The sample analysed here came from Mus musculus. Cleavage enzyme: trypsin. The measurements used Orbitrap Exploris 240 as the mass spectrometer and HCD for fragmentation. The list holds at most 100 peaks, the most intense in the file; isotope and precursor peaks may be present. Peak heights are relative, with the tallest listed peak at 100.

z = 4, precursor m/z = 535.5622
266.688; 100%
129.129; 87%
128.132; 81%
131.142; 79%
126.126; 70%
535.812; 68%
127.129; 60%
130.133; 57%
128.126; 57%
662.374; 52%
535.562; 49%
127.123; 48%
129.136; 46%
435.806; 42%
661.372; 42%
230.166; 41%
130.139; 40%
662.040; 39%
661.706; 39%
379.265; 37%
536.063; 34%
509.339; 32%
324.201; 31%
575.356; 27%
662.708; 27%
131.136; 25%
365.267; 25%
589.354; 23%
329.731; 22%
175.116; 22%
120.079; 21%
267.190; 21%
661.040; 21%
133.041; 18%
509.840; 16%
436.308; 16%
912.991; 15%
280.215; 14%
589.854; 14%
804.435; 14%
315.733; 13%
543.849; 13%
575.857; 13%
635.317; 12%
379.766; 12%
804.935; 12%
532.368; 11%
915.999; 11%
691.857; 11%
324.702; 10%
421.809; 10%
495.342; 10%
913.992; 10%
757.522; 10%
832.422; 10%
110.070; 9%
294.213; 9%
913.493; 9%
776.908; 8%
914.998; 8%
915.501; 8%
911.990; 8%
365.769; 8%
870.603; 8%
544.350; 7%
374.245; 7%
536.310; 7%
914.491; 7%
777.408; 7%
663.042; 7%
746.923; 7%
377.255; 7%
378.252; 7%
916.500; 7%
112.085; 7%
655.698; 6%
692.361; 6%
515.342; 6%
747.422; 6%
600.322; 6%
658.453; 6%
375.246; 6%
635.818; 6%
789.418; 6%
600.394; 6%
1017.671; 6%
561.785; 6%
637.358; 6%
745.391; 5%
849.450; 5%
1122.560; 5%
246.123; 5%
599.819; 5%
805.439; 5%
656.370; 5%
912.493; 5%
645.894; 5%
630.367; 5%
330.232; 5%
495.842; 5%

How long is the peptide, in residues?
12 residues.

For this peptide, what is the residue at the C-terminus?
The residue is arginine (R).

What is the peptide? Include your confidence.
{"(+229.16)-K(+229.16)AVLFC(+57.02)LSDDK(+229.16)R": "99%"}

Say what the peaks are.
mz,ion
112.085,imm R-NH3
120.079,imm F
126.126,reporter ion
127.123,reporter ion
127.129,reporter ion
128.126,reporter ion
128.132,reporter ion
129.129,reporter ion
129.136,reporter ion
130.133,reporter ion
130.139,reporter ion
131.136,reporter ion
131.142,reporter ion
133.041,imm C(cam)
175.116,y_1
230.166,intact tag
266.688,y_2^2+
267.190,y_2^2+ M+1
294.213,b_1^2+
324.201,y_3^2+
324.702,y_3^2+ M+1
329.731,b_2^2+
330.232,b_2^2+ M+1
379.265,b_3^2+
379.766,b_3^2+ M+1
435.806,b_4^2+
436.308,b_4^2+ M+1
509.339,b_5^2+
509.840,b_5^2+ M+1
515.342,y_2-NH3
532.368,y_2
535.562,parent^4+
535.812,parent^4+ M+1
536.063,parent^4+ M+2
536.310,parent^4+ M+3
561.785,y_7^2+
589.354,b_6^2+
589.854,b_6^2+ M+1
630.367,y_3-NH3
635.317,y_8^2+
635.818,y_8^2+ M+1
645.894,b_7^2+
658.453,b_2
691.857,y_9^2+
692.361,y_9^2+ M+1
745.391,y_4-NH3
746.923,b_9^2+
747.422,b_9^2+ M+1
757.522,b_3
776.908,y_11^2+
777.408,y_11^2+ M+1
804.435,b_10^2+
804.935,b_10^2+ M+1
805.439,b_10^2+ M+2
832.422,y_5-NH3
849.450,y_5
870.603,b_4
1017.671,b_5
1122.560,y_7

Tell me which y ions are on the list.
y1, y2, y3, y5, y7, y8, y9 and y11.

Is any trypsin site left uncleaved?
2 left uncut: after K1 and K11.

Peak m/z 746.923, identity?
m/z 746.923 corresponds to b_9^2+, i.e. the first 9 residues (KAVLFCLSD), charge 2+.